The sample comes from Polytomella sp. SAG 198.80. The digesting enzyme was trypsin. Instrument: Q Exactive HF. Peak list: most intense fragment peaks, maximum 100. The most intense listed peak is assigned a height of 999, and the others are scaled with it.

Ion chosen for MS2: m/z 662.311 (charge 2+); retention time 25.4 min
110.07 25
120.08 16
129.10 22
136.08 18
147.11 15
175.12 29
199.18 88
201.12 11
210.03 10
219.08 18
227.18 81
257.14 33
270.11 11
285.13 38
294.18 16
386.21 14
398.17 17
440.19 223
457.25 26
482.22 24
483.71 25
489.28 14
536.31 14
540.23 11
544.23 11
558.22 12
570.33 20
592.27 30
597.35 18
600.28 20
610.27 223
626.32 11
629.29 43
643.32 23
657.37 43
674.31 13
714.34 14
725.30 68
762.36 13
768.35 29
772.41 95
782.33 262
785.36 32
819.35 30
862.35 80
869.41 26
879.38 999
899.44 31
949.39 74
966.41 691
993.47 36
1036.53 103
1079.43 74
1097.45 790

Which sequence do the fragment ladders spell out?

In neutral form, the 2+ precursor at m/z 662.311 has a mass of 1322.607 Da.

Starting from water plus a proton (19.018), the y series reads from the C-terminus:
y1 175.12: +156.10 = R
y3 482.22: +307.10 = possibly C(+57.02) + F (order not shown)
y4 610.27: +128.05 = Q
y5 725.30: +115.03 = D
y6 782.33: +57.03 = G
y7 879.38: +97.05 = P
y8 966.41: +87.03 = S
y9 1097.45: +131.04 = M
MH+ exceeds the last y ion by 226.16, corresponding to maybe L/I + L/I

That gives [226.16 Da]MSPGDQ[307.10 Da]R; these steps do not settle the rest.

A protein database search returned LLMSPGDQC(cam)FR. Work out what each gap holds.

226.16 = LL (calculated 226.168)
307.10 = C(cam)F (calculated 307.099)
Calculated mass 1322.611 Da; observed 1322.607 Da.

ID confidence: 99%
What each peak is: immonium F (120.08), y1 (175.12), a2 (199.18), internal MS (219.08), b2 (227.18), internal PGD (270.11), internal PGDQ (398.17), y7++ (440.19), y3 (482.22), y8++ (483.71), y9-H2O++ (540.23), y4-H2O (592.27), y4 (610.27), y5 (725.30), y6 (782.33), y7-NH3 (862.35), y7 (879.38), y8-NH3 (949.39), y8 (966.41), y9-H2O (1079.43), y9 (1097.45)
Probable co-eluting peptide: HFSVEGQLEFK/2 at m/z 660.83, with y1 (147.11), b2 (285.13), y2 (294.18), y4 (536.31), b5 (600.28), b7 (785.36), y9 (1036.53)